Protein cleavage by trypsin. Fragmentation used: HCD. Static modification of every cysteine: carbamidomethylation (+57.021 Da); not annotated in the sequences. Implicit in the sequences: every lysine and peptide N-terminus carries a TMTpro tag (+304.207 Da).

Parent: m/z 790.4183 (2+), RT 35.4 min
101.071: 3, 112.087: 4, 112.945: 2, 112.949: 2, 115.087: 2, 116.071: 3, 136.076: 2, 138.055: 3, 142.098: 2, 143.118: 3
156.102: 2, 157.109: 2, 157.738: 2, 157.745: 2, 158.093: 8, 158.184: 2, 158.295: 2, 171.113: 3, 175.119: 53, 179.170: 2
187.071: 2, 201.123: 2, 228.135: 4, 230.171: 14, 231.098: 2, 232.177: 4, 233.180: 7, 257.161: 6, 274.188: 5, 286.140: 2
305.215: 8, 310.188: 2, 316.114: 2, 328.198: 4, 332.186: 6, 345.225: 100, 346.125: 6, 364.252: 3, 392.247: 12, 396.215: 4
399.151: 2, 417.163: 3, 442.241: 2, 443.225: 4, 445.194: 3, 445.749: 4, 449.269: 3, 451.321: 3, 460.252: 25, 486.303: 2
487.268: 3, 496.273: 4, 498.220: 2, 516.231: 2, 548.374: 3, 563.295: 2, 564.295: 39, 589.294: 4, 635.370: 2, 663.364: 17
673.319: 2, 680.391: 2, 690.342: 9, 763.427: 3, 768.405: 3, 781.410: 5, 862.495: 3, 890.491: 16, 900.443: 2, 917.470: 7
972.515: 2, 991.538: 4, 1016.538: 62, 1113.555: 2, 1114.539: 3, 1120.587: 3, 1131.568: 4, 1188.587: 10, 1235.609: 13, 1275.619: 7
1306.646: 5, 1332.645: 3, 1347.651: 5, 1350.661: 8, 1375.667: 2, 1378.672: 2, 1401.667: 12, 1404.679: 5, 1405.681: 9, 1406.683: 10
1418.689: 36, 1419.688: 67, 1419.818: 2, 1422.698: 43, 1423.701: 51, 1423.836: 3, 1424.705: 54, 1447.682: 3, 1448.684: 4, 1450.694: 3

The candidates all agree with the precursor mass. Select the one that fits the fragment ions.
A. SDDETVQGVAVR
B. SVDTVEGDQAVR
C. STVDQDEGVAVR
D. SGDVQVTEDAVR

Option D, SGDVQVTEDAVR. The counts of b and y ions that match are 7 for A, 7 for B, 7 for C and 19 for D.

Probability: 99%
Assigned peaks: 101.071: immonium Q | 112.087: immonium R-NH3 | 143.118: internal AV-CO | 157.109: y1-H2O | 158.093: y1-NH3 | 171.113: internal AV | 175.119: y1 | 187.071: internal DA | 201.123: internal VT | 228.135: internal VQ | 231.098: internal TE | 257.161: y2-NH3 | 274.188: y2 | 286.140: internal DAV | 305.215: whole tag | 316.114: internal EDA | 328.198: y3-NH3 | 345.225: y3 | 346.125: internal TED | 364.252: a1 | 392.247: b1 | 417.163: internal TEDA | 442.241: y4-H2O | 443.225: y4-NH3 | 445.194: internal VTED | 449.269: b2 | 460.252: y4 | 564.295: b3 | 589.294: y5 | 635.370: a4 | 663.364: b4 | 673.319: y6-NH3 | 690.342: y6 | 781.410: parent-H2O++ | 862.495: a6 | 890.491: b6 | 900.443: y8-NH3 | 917.470: y8 | 991.538: b7 | 1016.538: y9 | 1113.555: y10-H2O | 1114.539: y10-NH3 | 1120.587: b8 | 1131.568: y10 | 1188.587: y11 | 1235.609: b9 | 1306.646: b10